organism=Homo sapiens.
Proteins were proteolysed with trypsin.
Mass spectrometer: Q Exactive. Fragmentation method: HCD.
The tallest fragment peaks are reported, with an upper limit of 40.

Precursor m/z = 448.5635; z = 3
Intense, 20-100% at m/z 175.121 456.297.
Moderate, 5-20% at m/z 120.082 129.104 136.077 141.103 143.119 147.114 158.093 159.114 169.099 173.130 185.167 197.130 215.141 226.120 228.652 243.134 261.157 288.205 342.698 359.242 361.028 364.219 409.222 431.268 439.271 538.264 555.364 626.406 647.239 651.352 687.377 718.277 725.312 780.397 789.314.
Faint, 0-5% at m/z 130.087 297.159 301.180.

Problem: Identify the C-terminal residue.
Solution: R, that is, arginine.

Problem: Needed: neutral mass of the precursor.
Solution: Neutral mass = 3 × (m/z − 1.00728) = 1342.669 Da.

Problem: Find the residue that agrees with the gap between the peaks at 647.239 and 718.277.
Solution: The step is 71.038; alanine (A) has residue mass 71.037 and matches it.

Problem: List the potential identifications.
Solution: SEM(+15.99)EPGAAVPALR
How sure: confident, 99%
Alternative assignments: none in contention

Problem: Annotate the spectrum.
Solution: y1 = 175.121, y2 = 288.205, y3 = 359.242, y4 = 456.297, y4++ = 228.652, y5 = 555.364, y6 = 626.406, b6 = 647.239, b7 = 718.277, b8 = 789.314, y1-NH3 = 158.093, y4-NH3 = 439.271, b8-CH4SO = 725.312, PA-CO internal = 141.103, PA internal = 169.099, VP internal = 197.130, PGA internal = 226.120, PGAA internal = 297.159

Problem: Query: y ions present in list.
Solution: y1, y2, y3, y4, y5 and y6.

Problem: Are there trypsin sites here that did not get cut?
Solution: No missed cleavages.

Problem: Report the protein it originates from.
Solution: Structure-specific endonuclease subunit SLX4 (SLX4, Q8IY92), residues 430 to 442.

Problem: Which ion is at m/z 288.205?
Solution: That peak, m/z 288.205, is y2: the last 2 residues (LR), charge 1+.